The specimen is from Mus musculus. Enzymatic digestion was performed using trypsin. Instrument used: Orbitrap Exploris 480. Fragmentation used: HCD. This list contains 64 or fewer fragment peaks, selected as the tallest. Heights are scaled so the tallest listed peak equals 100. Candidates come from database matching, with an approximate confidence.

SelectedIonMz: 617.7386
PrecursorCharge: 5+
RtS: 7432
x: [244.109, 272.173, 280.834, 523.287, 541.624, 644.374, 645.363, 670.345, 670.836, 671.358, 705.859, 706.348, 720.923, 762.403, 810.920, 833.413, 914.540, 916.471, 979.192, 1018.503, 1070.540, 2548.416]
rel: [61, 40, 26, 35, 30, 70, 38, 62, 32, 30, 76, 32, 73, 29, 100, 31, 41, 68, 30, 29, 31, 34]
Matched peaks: 644.374 y6; 914.540 y9; 720.923 y14++; 916.471 b8
Top candidate: FFNHLSAVSESIQALGWVALAAKPGPFVK (prob. 60%)
Observed mass: 3083.657 Da